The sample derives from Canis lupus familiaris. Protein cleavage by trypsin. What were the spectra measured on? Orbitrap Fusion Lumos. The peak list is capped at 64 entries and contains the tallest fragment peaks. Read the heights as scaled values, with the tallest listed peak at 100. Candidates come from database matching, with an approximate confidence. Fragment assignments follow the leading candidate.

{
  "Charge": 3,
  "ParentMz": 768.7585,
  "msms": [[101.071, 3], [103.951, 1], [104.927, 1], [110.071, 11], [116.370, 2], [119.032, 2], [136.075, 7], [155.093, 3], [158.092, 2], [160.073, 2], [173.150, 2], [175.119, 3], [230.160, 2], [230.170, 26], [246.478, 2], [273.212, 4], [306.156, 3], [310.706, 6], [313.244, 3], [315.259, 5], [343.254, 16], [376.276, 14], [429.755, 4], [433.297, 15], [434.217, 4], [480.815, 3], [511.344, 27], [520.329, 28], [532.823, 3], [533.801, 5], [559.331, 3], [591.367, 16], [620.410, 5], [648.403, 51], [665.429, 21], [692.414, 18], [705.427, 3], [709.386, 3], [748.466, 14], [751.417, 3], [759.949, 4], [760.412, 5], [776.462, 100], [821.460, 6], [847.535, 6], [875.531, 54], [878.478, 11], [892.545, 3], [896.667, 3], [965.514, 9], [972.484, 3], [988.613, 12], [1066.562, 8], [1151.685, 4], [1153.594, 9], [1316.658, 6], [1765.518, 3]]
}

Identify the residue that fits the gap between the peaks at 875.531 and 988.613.
A residue mass of 113.084, that of leucine or isoleucine (L/I), matches the observed gap of 113.082.

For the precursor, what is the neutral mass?
Evaluating 3 × (m/z − 1.00728) gives 2303.254 Da.

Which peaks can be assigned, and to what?
376.276 y(1), 433.297 y(2), 520.329 y(3), 591.367 y(4), 692.414 y(5), 821.460 y(6), 878.478 y(7), 965.514 y(8), 1066.562 y(9), 1153.594 y(10), 1316.658 y(11), 343.254 b(1), 511.344 b(3), 648.403 b(4), 776.462 b(5), 875.531 b(6), 988.613 b(7), 1151.685 b(8), 429.755 b(6)-17(2+), 315.259 a(1), 620.410 a(4), 748.466 a(5), 847.535 a(6), 306.156 internal PAH, 434.217 internal PAHQ, 101.071 Q immonium, 110.071 H immonium, 136.075 Y immonium, 230.170 tag ion

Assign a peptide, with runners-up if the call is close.
[+229.1629]-IPAHQVLYSTSGETASGK[+229.1629]
Estimated confidence: secure, 99%

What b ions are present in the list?
b1, b3, b4, b5, b6, b7 and b8.

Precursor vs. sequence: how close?
The m/z calculates to 768.7582, so the error is +0.4 ppm.

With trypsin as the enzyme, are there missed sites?
Missed sites: 0.

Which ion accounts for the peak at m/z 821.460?
m/z 821.460 is y(6): the last 6 residues (ETASGK), charge 1+.